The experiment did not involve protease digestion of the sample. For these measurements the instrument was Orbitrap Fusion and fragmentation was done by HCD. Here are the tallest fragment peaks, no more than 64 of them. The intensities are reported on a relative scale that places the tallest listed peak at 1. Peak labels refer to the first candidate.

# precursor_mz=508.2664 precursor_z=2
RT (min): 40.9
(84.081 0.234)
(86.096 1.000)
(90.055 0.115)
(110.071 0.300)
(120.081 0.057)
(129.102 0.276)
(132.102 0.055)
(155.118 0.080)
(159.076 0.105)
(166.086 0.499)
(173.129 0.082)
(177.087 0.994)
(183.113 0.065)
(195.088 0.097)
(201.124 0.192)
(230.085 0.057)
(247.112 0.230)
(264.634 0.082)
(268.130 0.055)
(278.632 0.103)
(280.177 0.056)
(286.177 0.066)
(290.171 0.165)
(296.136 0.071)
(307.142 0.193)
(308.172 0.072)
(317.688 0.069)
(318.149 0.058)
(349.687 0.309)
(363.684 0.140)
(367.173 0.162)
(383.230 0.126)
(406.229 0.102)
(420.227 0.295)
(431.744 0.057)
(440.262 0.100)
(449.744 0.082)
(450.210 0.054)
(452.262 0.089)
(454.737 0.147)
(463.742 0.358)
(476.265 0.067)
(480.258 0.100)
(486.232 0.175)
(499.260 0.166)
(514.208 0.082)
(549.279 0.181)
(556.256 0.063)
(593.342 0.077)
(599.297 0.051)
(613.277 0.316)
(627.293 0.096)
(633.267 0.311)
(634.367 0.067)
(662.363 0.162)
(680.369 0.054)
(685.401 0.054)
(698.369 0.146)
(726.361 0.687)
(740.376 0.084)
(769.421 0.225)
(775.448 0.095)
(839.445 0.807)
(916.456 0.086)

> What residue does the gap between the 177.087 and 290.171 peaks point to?
The gap equals 113.084 and corresponds to leucine or isoleucine (L/I), which has a residue mass of 113.084.

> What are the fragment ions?
86.096 = immonium L/I, 177.087 = y2, 839.445 = b8, 726.361 = b7, 463.742 = b9^2+, 613.277 = b6, 110.071 = immonium H, 420.227 = b8^2+, 247.112 = b2, 769.421 = y8, 307.142 = b6^2+, 201.124 = int LS, 549.279 = b6-CH4SO, 499.260 = precursor-H2O^2+, 290.171 = y3, 662.363 = b7-CH4SO, 367.173 = int ATHG, 454.737 = b9-H2O^2+, 698.369 = a7, 363.684 = b7^2+, 90.055 = y1, 159.076 = y2-H2O, 278.632 = b5^2+, 195.088 = int HG, 775.448 = b8-CH4SO, 916.456 = y9, 173.129 = int LS-CO, 308.172 = int HGI, 296.136 = int THG, 476.265 = precursor-CH4SO^2+, 183.113 = b2-CH4SO, 556.256 = b5, 318.149 = b3, 680.369 = y7-H2O

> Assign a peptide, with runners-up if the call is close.
VM[Oxidation]ATHGILSA 99%

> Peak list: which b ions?
b2, b3, b5, b6, b7, b8 and b9.

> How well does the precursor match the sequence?
The calculated m/z equals 508.2657; accordingly, the error equals +1.4 ppm.